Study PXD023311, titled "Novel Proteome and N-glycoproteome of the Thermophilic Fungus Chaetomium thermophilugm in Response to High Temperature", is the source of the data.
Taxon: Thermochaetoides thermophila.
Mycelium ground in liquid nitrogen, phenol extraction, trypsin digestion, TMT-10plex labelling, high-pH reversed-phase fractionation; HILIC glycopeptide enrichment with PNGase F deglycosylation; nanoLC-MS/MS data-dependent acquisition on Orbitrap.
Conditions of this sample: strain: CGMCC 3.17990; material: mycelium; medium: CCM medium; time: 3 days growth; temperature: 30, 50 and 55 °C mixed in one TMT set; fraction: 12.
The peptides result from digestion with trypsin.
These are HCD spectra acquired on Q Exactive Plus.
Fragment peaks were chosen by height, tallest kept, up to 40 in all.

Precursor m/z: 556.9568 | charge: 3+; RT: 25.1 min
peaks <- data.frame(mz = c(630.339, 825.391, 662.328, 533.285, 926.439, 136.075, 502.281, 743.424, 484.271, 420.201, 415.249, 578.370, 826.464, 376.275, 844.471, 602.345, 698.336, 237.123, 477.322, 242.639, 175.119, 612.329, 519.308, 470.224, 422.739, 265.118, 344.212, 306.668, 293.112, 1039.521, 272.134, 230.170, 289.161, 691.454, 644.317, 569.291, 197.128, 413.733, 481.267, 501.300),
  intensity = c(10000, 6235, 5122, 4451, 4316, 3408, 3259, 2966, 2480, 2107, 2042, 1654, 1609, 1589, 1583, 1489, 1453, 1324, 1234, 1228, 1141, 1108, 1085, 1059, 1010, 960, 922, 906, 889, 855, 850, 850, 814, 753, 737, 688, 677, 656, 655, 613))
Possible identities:
#1 (tmt)-NASQLTYELMNR - confident
Chemical formula: C68[13C]4H118N19[15N]O23S
Monoisotopic mass: 1667.8504 Da
Explained intensity: 80%
Bond coverage: 11 of 11
Source protein: NAD-dependent epimerase/dehydratase domain-containing protein (CTHT_0024870, G0S5N2)
Position in protein: 141-152
Taxon: Chaetomium thermophilum
Neutral mass: 1667.849 Da
Order not fixed by the main ion series: none
Annotation: 630.34 is b(4); 825.39 is y(6); 662.33 is y(5); 533.29 is y(4); 926.44 is y(7); 136.08 is Y immonium; 502.28 is b(3); 743.42 is b(5); 484.27 is b(3)-H2O; 420.20 is y(3); 415.25 is b(2); 826.46 is b(6)-H2O; 844.47 is b(6); 602.35 is a(4); 237.12 is internal TY-CO; 175.12 is y(1); 612.33 is b(4)-H2O; 265.12 is internal TY; 344.21 is b(1); 293.11 is internal YE; 1039.52 is y(8); 272.13 is y(2)-NH3; 230.17 is whole tag; 289.16 is y(2); 644.32 is y(5)-H2O